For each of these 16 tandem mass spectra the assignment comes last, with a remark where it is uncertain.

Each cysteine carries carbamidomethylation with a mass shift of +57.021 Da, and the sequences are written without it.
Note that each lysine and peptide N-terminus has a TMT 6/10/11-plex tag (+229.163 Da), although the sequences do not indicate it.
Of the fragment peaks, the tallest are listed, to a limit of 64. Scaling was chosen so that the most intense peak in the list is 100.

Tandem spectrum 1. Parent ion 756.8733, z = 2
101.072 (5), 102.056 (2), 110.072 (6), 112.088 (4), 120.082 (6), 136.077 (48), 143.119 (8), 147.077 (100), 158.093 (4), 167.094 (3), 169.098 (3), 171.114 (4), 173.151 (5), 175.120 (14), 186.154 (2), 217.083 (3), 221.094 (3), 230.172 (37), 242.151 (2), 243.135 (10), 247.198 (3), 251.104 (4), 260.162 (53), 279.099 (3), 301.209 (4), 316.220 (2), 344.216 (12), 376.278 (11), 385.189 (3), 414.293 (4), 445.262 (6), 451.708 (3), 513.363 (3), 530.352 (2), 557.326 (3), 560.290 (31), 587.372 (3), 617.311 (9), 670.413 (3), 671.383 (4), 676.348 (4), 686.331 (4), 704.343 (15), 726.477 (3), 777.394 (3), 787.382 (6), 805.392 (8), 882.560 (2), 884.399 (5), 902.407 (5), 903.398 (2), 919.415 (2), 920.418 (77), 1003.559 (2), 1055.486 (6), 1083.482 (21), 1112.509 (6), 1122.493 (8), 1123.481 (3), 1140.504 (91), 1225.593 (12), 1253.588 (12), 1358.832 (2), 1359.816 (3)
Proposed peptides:
1. NTDGSTDYGILQ 0.99
PTMs: only the fixed ones
Precursor error: +0.9 ppm
Source protein: Lysozyme C (LYZ, P00698)
Observed mass: 1511.732 Da
Residues whose order the peaks leave open: none
Marked peaks:
147.077,y1
1140.504,b9
920.418,b7
260.162,y2
136.077,imm Y
230.172,cleaved tag
560.290,b3
1083.482,b8
704.343,b5
1253.588,b10
1225.593,a10
344.216,b1
243.135,y2-NH3
617.311,b4
1122.493,b9-H2O
143.119,internal GI-CO
805.392,b6
1055.486,a8
787.382,b6-H2O
445.262,b2
1112.509,a9
101.072,imm Q
902.407,b7-H2O
686.331,b5-H2O
251.104,internal DY-CO
676.348,a5
171.114,internal GI
1123.481,b9-NH3
217.083,internal TD
221.094,internal YG
279.099,internal DY
777.394,a6
316.220,a1
903.398,b7-NH3
242.151,y2-H2O

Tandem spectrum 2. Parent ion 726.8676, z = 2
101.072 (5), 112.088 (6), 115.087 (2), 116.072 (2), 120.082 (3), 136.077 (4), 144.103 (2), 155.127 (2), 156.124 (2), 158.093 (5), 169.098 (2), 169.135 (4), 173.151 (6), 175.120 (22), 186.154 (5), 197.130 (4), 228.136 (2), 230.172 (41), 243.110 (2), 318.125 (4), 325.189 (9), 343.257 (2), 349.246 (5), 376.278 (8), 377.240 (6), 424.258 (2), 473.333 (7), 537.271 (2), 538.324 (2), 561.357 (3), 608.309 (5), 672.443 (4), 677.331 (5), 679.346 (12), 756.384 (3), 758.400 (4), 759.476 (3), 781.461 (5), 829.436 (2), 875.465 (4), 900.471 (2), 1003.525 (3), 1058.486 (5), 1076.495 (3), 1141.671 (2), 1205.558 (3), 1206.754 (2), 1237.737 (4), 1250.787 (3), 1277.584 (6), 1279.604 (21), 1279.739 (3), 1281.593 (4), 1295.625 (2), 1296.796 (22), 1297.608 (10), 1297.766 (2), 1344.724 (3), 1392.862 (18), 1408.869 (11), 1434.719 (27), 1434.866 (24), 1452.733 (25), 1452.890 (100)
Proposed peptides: no reliable match
Observed mass: 1451.721 Da

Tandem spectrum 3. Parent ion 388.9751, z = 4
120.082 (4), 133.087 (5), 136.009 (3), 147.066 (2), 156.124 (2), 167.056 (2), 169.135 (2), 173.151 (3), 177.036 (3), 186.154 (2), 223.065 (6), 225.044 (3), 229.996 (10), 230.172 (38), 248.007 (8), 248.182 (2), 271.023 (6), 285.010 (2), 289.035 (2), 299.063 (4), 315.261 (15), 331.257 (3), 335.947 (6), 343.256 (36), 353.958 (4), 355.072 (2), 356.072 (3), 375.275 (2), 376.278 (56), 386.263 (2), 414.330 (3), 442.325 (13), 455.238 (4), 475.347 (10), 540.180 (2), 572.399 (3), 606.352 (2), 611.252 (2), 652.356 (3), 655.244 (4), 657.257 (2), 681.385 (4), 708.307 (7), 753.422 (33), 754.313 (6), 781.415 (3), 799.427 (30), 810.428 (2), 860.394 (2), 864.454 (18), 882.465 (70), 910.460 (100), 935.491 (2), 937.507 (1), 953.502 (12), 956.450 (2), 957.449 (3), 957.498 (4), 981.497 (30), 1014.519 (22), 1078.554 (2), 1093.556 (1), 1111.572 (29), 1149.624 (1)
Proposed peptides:
1. LVPGFEAPVK with a calcium ion in place of two protons (+37.947 Da) (unlocalised) 0.90
Source protein: Glutamine synthetase (glnA1, Q0K990)
Observed mass: 1551.871 Da
Marked peaks:
910.460,b6
882.465,a6
376.278,y1
230.172,cleaved tag
343.256,b1
981.497,b7
1111.572,y8
1014.519,y7
315.261,a1
442.325,b2
953.502,a7
475.347,y2
957.498,y6
120.082,imm F
414.330,a2
572.399,y3
810.428,y5
1078.554,b8
540.180,internal PGFE[Cation:Ca]A
1093.556,y8-H2O

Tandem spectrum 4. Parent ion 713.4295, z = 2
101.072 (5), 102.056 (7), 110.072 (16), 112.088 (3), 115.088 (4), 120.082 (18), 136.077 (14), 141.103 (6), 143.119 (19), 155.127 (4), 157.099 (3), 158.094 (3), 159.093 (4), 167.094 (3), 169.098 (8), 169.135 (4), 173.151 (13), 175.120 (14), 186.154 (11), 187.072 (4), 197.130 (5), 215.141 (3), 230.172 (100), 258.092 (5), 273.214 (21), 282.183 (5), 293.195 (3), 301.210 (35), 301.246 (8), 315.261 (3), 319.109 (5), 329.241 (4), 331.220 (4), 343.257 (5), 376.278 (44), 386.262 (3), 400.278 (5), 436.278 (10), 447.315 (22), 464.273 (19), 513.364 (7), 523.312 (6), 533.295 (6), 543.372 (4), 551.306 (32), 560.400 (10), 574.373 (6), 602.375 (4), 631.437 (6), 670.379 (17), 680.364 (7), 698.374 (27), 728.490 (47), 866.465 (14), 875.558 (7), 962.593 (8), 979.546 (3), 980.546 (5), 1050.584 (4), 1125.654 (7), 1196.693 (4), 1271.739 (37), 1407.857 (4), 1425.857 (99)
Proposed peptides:
1. AYSFPALAK 0.99
PTMs: only the fixed ones
Precursor error: +0.8 ppm
Source protein: Enoyl-[acyl-carrier-protein] reductase [NADH] (fabI1, Q0K919)
Observed mass: 1424.844 Da
Residues whose order the peaks leave open: none
Marked peaks:
230.172,cleaved tag
1425.857,precursor
728.490,y5
376.278,y1
301.210,b1
551.306,b3
698.374,b4
447.315,y2
273.214,a1
464.273,b2
120.082,imm F
670.379,a4
136.077,imm Y
866.465,b6
560.400,y3
436.278,a2
962.593,y7
169.098,internal PA
1125.654,y8
680.364,b4-H2O
875.558,y6
523.312,a3
141.103,internal PA-CO
631.437,y4
533.295,b3-H2O
282.183,internal PAL
543.372,y3-NH3
1050.584,b8
979.546,b7

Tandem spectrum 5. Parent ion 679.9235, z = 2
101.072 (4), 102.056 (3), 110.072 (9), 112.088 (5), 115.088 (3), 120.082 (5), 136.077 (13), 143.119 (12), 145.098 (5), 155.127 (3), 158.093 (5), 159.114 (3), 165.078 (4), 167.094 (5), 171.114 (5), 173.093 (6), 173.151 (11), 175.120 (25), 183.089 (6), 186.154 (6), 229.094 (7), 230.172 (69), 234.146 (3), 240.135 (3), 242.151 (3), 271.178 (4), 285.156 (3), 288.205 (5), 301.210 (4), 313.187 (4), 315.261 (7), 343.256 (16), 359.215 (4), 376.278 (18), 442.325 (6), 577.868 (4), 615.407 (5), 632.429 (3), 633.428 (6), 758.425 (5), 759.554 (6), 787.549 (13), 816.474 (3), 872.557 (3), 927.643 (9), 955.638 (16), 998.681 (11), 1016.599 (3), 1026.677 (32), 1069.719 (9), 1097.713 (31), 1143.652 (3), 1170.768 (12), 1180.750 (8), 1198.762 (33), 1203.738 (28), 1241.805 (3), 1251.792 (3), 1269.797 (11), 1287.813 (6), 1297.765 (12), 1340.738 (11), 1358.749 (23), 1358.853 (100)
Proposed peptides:
1. LSKPAAATAA 0.99
PTMs: only the fixed ones
Precursor error: -0.8 ppm
Source protein: 5-methyltetrahydropteroyltriglutamate--homocysteine methyltransferase (metE, Q0K0V6)
Observed mass: 1357.832 Da
Residues whose order the peaks leave open: S2-K3, P4-A5
Marked peaks:
1358.853,precursor
230.172,cleaved tag
1198.762,b8
1026.677,b6
1097.713,b7
343.256,b1
955.638,b5
787.549,b3
1170.768,a8
1269.797,b9
998.681,a6
1069.719,a7
927.643,a5
1180.750,b8-H2O
315.261,a1
759.554,a3
240.135,internal PAA
1251.792,b9-H2O
1241.805,a9
1016.599,y9

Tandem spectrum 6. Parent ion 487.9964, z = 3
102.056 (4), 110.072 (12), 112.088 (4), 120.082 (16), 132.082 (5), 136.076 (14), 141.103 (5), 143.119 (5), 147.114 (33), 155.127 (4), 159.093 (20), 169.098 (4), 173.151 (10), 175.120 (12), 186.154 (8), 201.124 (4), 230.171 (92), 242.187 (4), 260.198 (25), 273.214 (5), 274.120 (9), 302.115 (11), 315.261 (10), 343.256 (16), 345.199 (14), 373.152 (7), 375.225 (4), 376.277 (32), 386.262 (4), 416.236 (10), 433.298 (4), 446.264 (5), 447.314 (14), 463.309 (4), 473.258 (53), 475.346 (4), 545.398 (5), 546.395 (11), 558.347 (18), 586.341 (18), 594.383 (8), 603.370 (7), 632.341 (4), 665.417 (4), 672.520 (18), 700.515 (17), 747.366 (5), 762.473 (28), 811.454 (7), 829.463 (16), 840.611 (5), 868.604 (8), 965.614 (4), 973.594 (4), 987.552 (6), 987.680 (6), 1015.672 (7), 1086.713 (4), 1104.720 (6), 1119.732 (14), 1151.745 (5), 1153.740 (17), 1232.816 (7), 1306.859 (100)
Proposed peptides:
1. LKPAFAK 0.99
PTMs: only the fixed ones
Precursor error: -0.9 ppm
Source protein: Acetyl-CoA C-acyltransferase (H16_A0170, Q0KF99)
Observed mass: 1460.967 Da
Residues whose order the peaks leave open: none
Marked peaks:
230.171,cleaved tag
376.277,y1
762.473,y5
672.520,a2
700.515,b2
343.256,b1
120.082,imm F
447.314,y2
1119.732,y6
315.261,a1
868.604,b4
594.383,y3
1015.672,b5
987.680,a5
840.611,a4
665.417,y4
1086.713,b6

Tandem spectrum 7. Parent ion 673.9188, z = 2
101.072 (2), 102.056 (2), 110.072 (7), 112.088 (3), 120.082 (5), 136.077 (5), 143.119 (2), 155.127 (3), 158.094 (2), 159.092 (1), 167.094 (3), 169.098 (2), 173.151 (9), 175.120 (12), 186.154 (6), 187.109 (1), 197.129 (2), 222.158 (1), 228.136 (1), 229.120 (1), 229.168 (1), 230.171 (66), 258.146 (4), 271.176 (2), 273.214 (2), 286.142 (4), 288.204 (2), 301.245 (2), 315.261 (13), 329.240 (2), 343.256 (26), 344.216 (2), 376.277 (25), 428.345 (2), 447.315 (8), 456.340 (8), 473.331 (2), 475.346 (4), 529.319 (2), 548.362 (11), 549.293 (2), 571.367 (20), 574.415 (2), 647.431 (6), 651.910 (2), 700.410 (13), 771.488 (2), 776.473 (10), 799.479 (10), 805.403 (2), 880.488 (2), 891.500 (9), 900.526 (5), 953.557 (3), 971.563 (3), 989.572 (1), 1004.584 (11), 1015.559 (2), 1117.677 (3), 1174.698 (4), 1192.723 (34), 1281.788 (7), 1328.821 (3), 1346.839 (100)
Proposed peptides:
1. LIDEVTAK 0.99
PTMs: only the fixed ones
Precursor error: +0.6 ppm
Source protein: ATP-dependent Clp protease ATP-binding subunit (clpC2, Q0K1F3)
Observed mass: 1345.823 Da
Residues whose order the peaks leave open: none
Marked peaks:
1346.839,precursor
230.171,cleaved tag
343.256,b1
376.277,y1
571.367,b3
315.261,a1
700.410,b4
1004.584,y7
548.362,y3
776.473,y5
799.479,b5
891.500,y6
447.315,y2
456.340,b2
647.431,y4
900.526,b6
971.563,b7
953.557,b7-H2O
771.488,a5
102.056,imm E
428.345,a2

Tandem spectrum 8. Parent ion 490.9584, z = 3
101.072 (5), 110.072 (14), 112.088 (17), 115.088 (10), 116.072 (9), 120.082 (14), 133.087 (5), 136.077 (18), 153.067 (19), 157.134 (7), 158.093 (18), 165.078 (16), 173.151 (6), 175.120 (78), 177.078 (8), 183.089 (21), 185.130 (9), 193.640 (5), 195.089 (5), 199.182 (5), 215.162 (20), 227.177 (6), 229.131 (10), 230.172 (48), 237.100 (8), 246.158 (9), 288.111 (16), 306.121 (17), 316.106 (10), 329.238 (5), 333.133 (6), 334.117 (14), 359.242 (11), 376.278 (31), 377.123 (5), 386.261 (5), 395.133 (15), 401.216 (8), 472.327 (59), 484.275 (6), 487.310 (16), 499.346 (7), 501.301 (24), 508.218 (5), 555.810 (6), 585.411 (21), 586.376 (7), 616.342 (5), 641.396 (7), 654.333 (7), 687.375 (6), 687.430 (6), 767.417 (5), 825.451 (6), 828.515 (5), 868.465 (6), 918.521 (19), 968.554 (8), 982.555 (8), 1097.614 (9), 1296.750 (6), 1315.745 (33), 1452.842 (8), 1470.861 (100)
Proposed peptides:
1. RDPALAEQIAR picked at isotope +2 0.90
PTMs: only the fixed ones
Source protein: Transcriptional regulator (H16_B1722, Q0K0G7)
Observed mass: 1469.853 Da (M+2 peak)
Residues whose order the peaks leave open: P3-L5
Marked peaks:
175.120,y1
230.172,cleaved tag
501.301,b2
158.093,y1-NH3
112.088,imm R-NH3
359.242,y3
229.131,y2-NH3
246.158,y2
982.555,b7
968.554,y9
687.375,y6
555.810,b8++
193.640,b1++
616.342,y5
101.072,imm Q
Probable second peptide in the scan: VGTVTLNRPER (3+), giving b2 386.261, y3 401.216, b3 487.310, b4 586.376, b5 687.430, b10 1296.750

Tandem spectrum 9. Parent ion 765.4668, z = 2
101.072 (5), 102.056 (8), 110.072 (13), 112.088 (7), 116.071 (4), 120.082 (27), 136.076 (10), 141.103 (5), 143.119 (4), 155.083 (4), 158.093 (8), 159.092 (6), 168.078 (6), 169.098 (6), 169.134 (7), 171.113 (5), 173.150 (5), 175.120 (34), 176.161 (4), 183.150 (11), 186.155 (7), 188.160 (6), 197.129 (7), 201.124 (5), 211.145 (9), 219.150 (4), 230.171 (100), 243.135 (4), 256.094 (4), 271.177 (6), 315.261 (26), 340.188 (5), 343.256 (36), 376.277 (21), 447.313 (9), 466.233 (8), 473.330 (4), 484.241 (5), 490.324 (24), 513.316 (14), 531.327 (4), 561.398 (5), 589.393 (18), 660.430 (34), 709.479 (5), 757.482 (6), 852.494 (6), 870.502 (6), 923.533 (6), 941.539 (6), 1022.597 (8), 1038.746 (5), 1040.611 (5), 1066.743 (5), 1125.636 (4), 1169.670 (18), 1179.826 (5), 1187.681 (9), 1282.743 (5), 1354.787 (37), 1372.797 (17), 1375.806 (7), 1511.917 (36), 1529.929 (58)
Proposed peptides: unknown
Observed mass: 1528.919 Da

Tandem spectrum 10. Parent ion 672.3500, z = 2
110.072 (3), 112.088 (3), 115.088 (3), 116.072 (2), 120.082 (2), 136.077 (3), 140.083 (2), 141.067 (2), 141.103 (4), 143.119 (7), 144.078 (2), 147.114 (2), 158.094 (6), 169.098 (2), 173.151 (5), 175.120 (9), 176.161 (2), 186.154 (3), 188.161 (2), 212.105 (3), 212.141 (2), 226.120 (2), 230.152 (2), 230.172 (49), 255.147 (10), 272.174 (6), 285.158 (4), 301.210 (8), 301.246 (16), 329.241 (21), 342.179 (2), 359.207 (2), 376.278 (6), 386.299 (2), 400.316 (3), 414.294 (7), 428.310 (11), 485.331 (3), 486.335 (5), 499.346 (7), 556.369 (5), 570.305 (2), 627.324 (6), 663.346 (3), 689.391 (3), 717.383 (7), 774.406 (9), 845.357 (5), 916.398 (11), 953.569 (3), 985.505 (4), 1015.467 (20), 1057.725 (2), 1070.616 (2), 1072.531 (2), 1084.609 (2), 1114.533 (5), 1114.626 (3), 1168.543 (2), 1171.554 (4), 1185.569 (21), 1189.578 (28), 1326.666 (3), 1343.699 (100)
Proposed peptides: no confident match
Observed mass: 1342.685 Da

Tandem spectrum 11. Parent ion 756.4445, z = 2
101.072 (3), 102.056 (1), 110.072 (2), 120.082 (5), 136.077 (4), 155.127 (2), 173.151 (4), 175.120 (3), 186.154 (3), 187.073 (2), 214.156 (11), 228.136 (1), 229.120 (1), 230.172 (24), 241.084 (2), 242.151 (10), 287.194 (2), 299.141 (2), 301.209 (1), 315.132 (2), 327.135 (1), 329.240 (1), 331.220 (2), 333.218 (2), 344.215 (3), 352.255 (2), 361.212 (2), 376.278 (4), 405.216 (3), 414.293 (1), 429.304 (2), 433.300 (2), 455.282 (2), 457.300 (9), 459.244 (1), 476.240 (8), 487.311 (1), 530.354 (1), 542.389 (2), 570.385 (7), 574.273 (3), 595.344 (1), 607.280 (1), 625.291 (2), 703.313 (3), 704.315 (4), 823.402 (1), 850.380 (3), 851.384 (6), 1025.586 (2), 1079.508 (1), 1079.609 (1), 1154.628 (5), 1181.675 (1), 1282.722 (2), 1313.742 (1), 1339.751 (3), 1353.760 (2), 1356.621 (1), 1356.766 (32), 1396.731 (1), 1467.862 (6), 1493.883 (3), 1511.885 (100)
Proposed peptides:
1. TGVGTIVAEGK, carrying a sodium ion in place of a proton (+21.982 Da) at an undetermined site 0.40
Observed mass: 1510.874 Da
Marked peaks:
1511.885,precursor
230.172,cleaved tag
376.278,y1
433.300,y2
331.220,b1
1025.586,y8
1181.675,y10
487.311,b3

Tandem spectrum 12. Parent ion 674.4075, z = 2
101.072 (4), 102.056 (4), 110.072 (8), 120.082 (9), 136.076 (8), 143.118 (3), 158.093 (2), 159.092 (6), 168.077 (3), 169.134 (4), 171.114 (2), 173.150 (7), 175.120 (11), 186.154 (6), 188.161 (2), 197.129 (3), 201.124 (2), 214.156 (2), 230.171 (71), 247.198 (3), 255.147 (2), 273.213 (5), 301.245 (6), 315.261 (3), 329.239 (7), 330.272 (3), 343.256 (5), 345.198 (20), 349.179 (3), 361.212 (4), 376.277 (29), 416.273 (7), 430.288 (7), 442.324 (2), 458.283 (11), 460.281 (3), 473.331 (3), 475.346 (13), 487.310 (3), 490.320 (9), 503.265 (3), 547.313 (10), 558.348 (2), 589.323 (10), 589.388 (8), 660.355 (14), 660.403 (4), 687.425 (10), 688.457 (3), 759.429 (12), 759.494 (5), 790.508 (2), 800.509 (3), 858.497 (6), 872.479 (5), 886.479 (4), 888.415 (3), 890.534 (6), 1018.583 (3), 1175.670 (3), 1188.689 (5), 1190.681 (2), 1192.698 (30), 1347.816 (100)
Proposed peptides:
1. DIMAVVNK 0.99
PTMs: only the fixed ones
Precursor error: +0.5 ppm
Source protein: Co-chaperonin GroES (groES, Q0KDR8)
Observed mass: 1346.800 Da
Residues whose order the peaks leave open: none
Marked peaks:
1347.816,precursor
230.171,cleaved tag
376.277,y1
345.198,b1
660.355,b4
759.429,b5
458.283,b2
589.323,b3
490.320,y2
589.388,y3
430.288,a2
858.497,b6
890.534,y6
759.494,y5
688.457,y4

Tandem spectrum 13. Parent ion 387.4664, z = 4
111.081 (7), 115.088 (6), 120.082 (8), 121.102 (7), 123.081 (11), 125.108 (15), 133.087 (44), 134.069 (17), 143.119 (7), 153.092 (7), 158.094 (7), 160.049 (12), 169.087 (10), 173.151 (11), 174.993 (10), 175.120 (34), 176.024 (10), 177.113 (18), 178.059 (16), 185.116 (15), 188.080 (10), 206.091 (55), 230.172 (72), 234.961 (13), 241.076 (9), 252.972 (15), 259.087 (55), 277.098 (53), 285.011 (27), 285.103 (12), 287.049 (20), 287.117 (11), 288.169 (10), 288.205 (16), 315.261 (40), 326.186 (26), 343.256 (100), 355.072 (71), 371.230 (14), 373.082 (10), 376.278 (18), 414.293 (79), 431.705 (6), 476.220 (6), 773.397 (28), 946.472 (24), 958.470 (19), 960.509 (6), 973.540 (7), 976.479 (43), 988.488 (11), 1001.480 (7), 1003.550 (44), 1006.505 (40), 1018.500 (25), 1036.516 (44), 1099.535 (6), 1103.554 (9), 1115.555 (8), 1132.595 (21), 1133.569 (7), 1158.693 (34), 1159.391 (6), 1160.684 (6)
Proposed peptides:
1. LAPPQVSAEVLR + a calcium ion in place of two protons (+37.947 Da) (site open) 0.30
Observed mass: 1545.836 Da
Marked peaks:
343.256,b1
414.293,b2
230.172,cleaved tag
1036.516,y9
315.261,a1
175.120,y1
1018.500,y9-H2O
288.205,y2
1115.555,y10-H2O
1133.569,y10
158.094,y1-NH3

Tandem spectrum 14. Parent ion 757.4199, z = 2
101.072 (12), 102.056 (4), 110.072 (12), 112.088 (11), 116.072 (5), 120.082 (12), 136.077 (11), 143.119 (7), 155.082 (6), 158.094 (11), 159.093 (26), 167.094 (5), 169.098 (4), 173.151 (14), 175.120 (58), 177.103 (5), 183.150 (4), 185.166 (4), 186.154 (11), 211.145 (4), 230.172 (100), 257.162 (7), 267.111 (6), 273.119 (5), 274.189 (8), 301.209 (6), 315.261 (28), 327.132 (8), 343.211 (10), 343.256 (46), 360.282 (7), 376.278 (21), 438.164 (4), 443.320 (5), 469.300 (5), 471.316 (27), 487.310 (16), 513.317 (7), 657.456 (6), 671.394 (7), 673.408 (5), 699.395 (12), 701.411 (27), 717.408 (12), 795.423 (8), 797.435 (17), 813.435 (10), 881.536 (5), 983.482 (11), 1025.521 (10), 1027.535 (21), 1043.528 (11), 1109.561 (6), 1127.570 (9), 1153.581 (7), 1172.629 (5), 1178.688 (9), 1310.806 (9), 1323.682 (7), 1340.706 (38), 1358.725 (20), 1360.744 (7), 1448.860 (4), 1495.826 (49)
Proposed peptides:
1. LQP[Oxidation]GGDWQIVR 0.65
Observed mass: 1512.825 Da
Marked peaks:
230.172,cleaved tag
175.120,y1
343.256,b1
315.261,a1
471.316,b2
701.411,y5
159.093,imm W
101.072,imm Q
158.094,y1-NH3
112.088,imm R-NH3
1043.528,y9
1025.521,y9-H2O
813.435,b6
1127.570,b8
795.423,b6-H2O
274.189,y2
257.162,y2-NH3
1153.581,y10-H2O
1109.561,b8-H2O
443.320,a2

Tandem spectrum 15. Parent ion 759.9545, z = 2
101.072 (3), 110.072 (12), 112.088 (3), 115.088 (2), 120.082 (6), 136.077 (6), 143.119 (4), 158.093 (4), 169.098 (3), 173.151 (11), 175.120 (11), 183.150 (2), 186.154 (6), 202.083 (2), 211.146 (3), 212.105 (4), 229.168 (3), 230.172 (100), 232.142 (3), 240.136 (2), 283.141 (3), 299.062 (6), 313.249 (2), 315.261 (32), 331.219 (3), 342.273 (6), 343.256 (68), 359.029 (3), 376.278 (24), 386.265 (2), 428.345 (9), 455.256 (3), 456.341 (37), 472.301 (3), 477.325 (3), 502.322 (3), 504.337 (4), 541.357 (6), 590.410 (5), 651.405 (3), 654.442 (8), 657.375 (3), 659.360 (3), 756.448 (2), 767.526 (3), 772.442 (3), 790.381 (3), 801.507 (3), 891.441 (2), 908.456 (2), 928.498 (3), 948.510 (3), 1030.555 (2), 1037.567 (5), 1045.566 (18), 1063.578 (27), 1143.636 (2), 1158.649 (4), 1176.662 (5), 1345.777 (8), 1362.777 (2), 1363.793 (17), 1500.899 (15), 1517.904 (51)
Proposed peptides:
1. IIP[Oxidation]NANFQK 0.25
2. ILP[Oxidation]NANFQK 0.25
Observed mass: 1517.894 Da
Marked peaks under the best match:
230.172,cleaved tag
343.256,b1
456.341,b2
315.261,a1
1063.578,y7
376.278,y1
428.345,a2
120.082,imm F
1176.662,y8
504.337,y2
101.072,imm Q
651.405,y3
1143.636,b8

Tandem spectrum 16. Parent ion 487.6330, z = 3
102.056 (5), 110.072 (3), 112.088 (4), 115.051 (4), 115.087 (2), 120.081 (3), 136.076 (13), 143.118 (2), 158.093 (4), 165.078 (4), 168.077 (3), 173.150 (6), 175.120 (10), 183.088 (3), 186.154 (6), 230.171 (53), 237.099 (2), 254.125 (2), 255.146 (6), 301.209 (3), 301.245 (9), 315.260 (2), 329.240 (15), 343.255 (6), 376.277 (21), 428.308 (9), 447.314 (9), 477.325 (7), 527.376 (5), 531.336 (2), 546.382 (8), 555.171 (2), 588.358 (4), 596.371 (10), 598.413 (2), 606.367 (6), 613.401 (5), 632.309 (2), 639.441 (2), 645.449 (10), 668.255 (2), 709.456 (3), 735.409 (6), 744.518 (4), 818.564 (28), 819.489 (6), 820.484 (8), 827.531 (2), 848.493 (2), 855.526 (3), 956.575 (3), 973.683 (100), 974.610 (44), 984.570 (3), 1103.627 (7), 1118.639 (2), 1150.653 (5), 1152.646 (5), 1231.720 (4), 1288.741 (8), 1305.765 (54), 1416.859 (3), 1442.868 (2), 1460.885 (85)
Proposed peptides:
1. INRIEETK 0.90
PTMs: only the fixed ones
Precursor error: +0.5 ppm
Source protein: ATP synthase subunit alpha (atpA, Q0K5M5)
Observed mass: 1459.877 Da
Residues whose order the peaks leave open: N2-R3
Marked peaks:
1460.885,precursor
230.171,cleaved tag
376.277,y1
596.371,b3-NH3
477.325,y2
343.255,b1
606.367,y3
735.409,y4
102.056,imm E
613.401,b3
112.088,imm R-NH3
588.358,y3-H2O
855.526,b5
984.570,b6
956.575,a6
709.456,b4-NH3
315.260,a1
1118.639,y7
848.493,y5
827.531,a5

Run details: In terms of species, the sample is from Cupriavidus necator H16. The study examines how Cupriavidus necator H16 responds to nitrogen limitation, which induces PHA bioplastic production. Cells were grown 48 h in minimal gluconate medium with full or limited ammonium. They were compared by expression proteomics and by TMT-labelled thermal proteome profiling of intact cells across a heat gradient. Cells lysed in urea or heated over a 30–100 °C gradient then lysed; tryptic digestion, TMT-10plex labelling for thermal profiling; nano-LC C18, 300 min gradient; Q Exactive positive mode, top-12 DDA HCD; MaxQuant search. Peptides were generated by digestion with trypsin. Recorded on Q Exactive. Where isotope peaks gave a fragment's charge, it was converted to its singly charged m/z.